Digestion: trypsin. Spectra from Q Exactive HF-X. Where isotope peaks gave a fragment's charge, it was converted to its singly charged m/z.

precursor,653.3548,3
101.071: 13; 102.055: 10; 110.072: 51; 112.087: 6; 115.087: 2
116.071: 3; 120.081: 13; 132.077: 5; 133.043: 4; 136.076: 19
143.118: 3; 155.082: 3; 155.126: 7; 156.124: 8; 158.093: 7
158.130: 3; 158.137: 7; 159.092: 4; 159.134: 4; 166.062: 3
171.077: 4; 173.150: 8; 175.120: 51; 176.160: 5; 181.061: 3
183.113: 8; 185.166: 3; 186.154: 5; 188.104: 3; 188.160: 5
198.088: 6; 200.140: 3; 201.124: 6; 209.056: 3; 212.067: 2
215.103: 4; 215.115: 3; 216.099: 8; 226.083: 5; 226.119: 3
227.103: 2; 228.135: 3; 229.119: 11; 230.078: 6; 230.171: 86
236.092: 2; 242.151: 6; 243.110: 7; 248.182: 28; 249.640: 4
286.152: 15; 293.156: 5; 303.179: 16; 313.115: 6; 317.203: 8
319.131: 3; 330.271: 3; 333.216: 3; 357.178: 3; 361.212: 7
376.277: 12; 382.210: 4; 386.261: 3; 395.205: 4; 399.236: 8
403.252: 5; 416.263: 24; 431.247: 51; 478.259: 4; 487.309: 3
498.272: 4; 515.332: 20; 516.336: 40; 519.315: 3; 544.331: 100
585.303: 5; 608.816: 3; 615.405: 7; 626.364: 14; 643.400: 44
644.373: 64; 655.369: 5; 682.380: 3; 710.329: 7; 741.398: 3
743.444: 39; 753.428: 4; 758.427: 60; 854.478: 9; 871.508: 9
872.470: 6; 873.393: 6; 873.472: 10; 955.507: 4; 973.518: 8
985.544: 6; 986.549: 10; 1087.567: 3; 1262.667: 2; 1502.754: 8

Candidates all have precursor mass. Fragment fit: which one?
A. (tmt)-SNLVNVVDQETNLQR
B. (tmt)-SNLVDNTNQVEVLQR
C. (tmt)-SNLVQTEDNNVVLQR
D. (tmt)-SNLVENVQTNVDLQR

B, peptide (tmt)-SNLVDNTNQVEVLQR. Count the b and y ions that match: 7 for A, 16 for B, 8 for C and 9 for D.

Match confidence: confident
Peak annotations:
175.12  y1
303.18  y2
416.26  y3
515.33  y4
644.37  y5
743.44  y6
871.51  y7
985.54  y8
317.20  b1
431.25  b2
544.33  b3
643.40  b4
758.43  b5
872.47  b6
973.52  b7
1087.57  b8
158.09  y1-NH3
286.15  y2-NH3
399.24  y3-NH3
854.48  y7-NH3
741.40  b5-NH3
955.51  b7-H2O
403.25  a2
516.34  a3
615.41  a4
188.10  internal NT-CO
198.09  internal NT-H2O
200.14  internal NL-CO
201.12  internal VE-CO
215.10  internal VD
215.12  internal NQ-CO
216.10  internal NT
228.14  internal NL
229.12  internal VE
230.08  internal DN
242.15  internal LQ
243.11  internal NQ
357.18  internal QVE
101.07  Imm-Q
102.06  Imm-E
112.09  Imm-R-NH3
230.17  intact tag